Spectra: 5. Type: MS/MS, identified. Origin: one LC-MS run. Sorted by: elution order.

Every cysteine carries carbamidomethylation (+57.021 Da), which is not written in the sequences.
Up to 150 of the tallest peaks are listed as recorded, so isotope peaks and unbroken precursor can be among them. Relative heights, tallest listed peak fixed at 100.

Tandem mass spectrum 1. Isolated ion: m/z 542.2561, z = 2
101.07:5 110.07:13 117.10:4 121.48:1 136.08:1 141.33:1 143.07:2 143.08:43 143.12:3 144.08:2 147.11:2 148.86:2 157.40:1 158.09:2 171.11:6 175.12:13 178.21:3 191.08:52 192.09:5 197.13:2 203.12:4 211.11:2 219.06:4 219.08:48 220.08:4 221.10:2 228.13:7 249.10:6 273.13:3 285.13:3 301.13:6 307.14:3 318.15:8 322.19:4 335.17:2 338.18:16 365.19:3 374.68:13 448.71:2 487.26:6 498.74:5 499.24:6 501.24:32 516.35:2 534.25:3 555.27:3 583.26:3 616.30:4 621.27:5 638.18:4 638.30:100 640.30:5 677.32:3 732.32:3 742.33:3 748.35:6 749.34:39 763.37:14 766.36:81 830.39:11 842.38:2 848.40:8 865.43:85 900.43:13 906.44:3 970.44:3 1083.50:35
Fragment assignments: imm. Q at 101.07 | imm. H at 110.07 | imm. Y at 136.08 | y1-NH3+ at 158.09 | y1+ at 175.12 | a2+ at 191.08 | a2+ isotope at 192.09 | b2+ at 219.08 | b2+ isotope at 220.08 | internal VQ at 228.13 | internal HY at 301.13 | b3+ at 318.15 | y2+ at 338.18 | internal VQH at 365.19 | y7++ at 498.74 | y3+ at 501.24 | a5+ at 555.27 | b5+ at 583.26 | y4-NH3+ at 621.27 | y4+ at 638.30 | y5-NH3+ at 749.34 | y5+ at 766.36 | y6-NH3+ at 848.40 | y6+ at 865.43 | p+ at 1083.50
Interpretation: SMVQHYYR
Match confidence: 99%
Monoisotopic mass: 1082.4967 Da
Intensity explained: 73%
Stretches of unproven order: none

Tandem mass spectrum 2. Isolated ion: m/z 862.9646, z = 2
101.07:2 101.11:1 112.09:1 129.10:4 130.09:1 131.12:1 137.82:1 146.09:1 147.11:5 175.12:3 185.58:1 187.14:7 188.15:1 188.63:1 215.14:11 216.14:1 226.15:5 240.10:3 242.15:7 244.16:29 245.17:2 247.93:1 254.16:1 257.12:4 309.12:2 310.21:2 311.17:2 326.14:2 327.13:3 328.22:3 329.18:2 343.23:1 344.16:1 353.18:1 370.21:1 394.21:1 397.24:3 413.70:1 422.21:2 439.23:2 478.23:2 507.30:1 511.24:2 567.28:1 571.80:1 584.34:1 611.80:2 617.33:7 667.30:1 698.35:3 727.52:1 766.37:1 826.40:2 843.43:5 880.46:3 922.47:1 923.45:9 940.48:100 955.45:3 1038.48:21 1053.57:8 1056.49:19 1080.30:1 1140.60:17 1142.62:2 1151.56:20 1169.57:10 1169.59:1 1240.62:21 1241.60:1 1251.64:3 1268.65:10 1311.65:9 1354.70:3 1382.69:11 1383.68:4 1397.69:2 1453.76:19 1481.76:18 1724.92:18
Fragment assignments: imm. Q at 101.07 | imm. K at 101.11 | imm. R-NH3 at 112.09 | y1-H2O+ at 129.10 | y1-NH3+ at 130.09 | y1+ at 147.11 | internal TL-CO at 187.14 | internal TL-CO isotope at 188.15 | internal TL at 215.14 | internal TL isotope at 216.14 | y2-H2O+ at 226.15 | internal AAV at 242.15 | y2+ at 244.16 | y2+ isotope at 245.17 | b2+ at 254.16 | y3+ at 343.23 | y4-NH3+ at 397.24 | b8++ at 478.23 | b11-H2O++ at 611.80 | b6+ at 698.35 | b7+ at 826.40 | b8+ at 955.45 | b9-H2O+ at 1038.48 | b9+ at 1056.49 | b10-H2O+ at 1151.56 | b10+ at 1169.59 | b11+ at 1240.62 | b12+ at 1311.65 | a13+ at 1354.70 | b13+ at 1382.69 | y14-H2O+ at 1453.76 | b14+ at 1481.76 | p+ at 1724.92
Interpretation: RPEESVQETLAAAVPK
Match confidence: 99%
Monoisotopic mass: 1723.9105 Da
Intensity explained: 52%
Stretches of unproven order: R1-P2, E3-V6

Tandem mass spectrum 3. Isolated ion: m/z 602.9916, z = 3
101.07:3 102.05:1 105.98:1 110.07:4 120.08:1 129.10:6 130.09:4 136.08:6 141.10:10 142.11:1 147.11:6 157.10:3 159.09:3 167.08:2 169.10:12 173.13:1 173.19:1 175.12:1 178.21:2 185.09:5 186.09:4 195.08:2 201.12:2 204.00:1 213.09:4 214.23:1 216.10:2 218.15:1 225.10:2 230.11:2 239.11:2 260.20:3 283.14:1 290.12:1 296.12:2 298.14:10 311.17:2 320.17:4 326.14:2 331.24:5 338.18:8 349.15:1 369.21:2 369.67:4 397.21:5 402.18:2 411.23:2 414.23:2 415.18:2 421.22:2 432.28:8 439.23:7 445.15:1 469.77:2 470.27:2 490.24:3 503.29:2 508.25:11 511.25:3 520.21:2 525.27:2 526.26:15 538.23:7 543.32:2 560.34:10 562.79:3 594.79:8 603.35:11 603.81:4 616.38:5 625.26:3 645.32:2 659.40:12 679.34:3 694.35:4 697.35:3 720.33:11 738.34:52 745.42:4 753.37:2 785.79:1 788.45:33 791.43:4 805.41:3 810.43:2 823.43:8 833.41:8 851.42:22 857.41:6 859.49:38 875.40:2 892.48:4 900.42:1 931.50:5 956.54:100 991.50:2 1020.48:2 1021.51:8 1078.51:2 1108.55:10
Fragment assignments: imm. Q at 101.07 | imm. E at 102.05 | imm. H at 110.07 | y1-H2O+ at 129.10 | y1-NH3+ at 130.09 | internal PA-CO at 141.10 | internal PA-CO isotope at 142.11 | y1+ at 147.11 | internal SP-CO at 157.10 | internal SP-H2O at 167.08 | internal PA at 169.10 | a2+ at 173.13 | internal SP at 185.09 | b2+ at 201.12 | internal PD at 213.09 | internal SH at 225.10 | internal QT at 230.11 | internal HT at 239.11 | y2+ at 260.20 | internal PAE at 298.14 | b3-H2O+ at 320.17 | internal SHT at 326.14 | y3+ at 331.24 | b3+ at 338.18 | b7++ at 369.67 | internal DIPA at 397.21 | a4+ at 411.23 | internal QTAL at 414.23 | b4-H2O+ at 421.22 | y4+ at 432.28 | b4+ at 439.23 | y9-H2O++ at 469.77 | y9-H2O++ isotope at 470.27 | b5-H2O+ at 508.25 | internal PAEVQ at 525.27 | b5+ at 526.26 | y5-NH3+ at 543.32 | y5+ at 560.34 | y6+ at 659.40 | b13-H2O++ at 679.34 | b7-H2O+ at 720.33 | b7+ at 738.34 | y7+ at 788.45 | a8+ at 823.43 | b8-H2O+ at 833.41 | b8+ at 851.42 | y8+ at 859.49 | y9+ at 956.54
Interpretation: ISHTSPDIPAEVQTALK
Match confidence: 99%
Monoisotopic mass: 1805.9523 Da
Intensity explained: 74%
Stretches of unproven order: I1-S2, P6-D7

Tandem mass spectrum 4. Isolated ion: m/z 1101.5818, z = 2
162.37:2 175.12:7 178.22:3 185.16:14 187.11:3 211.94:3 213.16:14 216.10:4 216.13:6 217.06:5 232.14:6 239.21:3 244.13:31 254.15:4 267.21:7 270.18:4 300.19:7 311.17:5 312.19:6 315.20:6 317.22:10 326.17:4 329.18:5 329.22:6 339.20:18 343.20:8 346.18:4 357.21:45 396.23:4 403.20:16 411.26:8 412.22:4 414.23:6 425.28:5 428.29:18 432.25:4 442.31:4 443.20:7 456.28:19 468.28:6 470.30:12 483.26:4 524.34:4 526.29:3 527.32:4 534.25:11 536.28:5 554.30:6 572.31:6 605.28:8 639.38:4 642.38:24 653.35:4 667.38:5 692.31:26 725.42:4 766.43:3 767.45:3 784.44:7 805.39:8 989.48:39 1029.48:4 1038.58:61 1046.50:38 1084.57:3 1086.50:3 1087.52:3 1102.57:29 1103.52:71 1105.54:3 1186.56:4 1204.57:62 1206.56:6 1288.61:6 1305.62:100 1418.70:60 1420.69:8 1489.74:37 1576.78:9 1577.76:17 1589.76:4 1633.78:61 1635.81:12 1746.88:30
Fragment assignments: y1+ at 175.12 | a2+ at 185.16 | internal VS at 187.11 | b2+ at 213.16 | internal GSA at 216.10 | y2+ at 232.14 | internal VSG at 244.13 | internal GVL at 270.18 | b3+ at 300.19 | internal LGSA at 329.18 | a4+ at 329.22 | b4-H2O+ at 339.20 | internal VSGV at 343.20 | y3+ at 346.18 | b4+ at 357.21 | y4+ at 403.20 | b5+ at 456.28 | y5+ at 534.25 | y6+ at 605.28 | y7+ at 692.31 | b9+ at 784.44 | y8+ at 805.39 | y10+ at 989.48 | y11-NH3+ at 1029.48 | y11+ at 1046.50 | y12-NH3+ at 1086.50 | y12+ at 1103.52 | y13-H2O+ at 1186.56 | y13+ at 1204.57 | y14-NH3+ at 1288.61 | y14+ at 1305.62 | y15+ at 1418.70 | y16+ at 1489.74 | y17+ at 1576.78 | y18+ at 1633.78 | y19+ at 1746.88
Interpretation: LVSGVLGSALTTGGPSLSAMGNGR
Match confidence: 99%
Monoisotopic mass: 2201.1474 Da
Intensity explained: 68%
Stretches of unproven order: L1-V2, P15-S16

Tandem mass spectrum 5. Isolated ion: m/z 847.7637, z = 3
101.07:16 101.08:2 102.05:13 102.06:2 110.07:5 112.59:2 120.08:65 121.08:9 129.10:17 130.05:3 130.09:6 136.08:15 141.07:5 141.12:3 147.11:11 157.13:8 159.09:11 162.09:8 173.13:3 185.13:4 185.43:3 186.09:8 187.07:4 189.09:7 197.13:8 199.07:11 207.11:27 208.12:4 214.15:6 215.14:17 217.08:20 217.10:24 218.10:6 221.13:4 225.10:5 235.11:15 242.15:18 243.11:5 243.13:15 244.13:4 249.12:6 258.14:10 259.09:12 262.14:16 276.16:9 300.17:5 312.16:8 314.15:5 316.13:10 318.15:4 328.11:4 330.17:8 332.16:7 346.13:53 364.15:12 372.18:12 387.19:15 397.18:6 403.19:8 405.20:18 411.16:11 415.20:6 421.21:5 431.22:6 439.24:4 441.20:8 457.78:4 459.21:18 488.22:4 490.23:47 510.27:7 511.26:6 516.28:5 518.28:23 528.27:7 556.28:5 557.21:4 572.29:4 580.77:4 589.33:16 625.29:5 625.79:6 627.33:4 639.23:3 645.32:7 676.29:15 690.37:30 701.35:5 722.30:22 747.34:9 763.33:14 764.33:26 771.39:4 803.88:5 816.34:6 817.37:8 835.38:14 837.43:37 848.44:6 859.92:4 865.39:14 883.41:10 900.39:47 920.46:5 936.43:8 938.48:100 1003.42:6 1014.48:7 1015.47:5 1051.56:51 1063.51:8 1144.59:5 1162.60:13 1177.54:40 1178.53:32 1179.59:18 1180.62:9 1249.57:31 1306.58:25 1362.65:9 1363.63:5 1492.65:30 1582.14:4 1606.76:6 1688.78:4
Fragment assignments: imm. Q at 101.07 | imm. E at 102.05 | imm. F at 120.08 | imm. F isotope at 121.08 | y1-H2O+ at 129.10 | y1-NH3+ at 130.09 | imm. Y at 136.08 | y1+ at 147.11 | b2+ at 186.09 | y2-H2O+ at 258.14 | y2+ at 276.16 | b3+ at 314.15 | internal LEE at 372.18 | y3-H2O+ at 387.19 | b4-H2O+ at 397.18 | y3+ at 405.20 | b4+ at 415.20 | internal TFTA at 421.21 | b5-H2O+ at 510.27 | b5-NH3+ at 511.26 | y4+ at 518.28 | b5+ at 528.27 | y5-NH3+ at 572.29 | b10-H2O++ at 580.77 | y5+ at 589.33 | b11++ at 625.29 | y6+ at 690.37 | b7+ at 771.39 | y7+ at 837.43 | b8-NH3+ at 883.41 | y8-H2O+ at 920.46 | y8+ at 938.48 | y9+ at 1051.56 | b9+ at 1063.51 | y10-NH3+ at 1162.60 | b10+ at 1178.53 | b11+ at 1249.57 | b12+ at 1362.65
Interpretation: ANQTLKDEYDALQITFTALEEK
Match confidence: 99%
Monoisotopic mass: 2540.2646 Da
Intensity explained: 42%
Stretches of unproven order: A1-N2, K6-D7, E8-Y9

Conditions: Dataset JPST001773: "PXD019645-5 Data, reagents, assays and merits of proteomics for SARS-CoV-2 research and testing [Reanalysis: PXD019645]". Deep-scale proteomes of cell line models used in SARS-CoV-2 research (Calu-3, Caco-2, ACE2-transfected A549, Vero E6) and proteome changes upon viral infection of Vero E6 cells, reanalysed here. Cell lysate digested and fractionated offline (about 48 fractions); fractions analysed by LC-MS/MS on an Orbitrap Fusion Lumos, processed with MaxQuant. Digestion protease: trypsin. Instrument of acquisition: Orbitrap Fusion Lumos.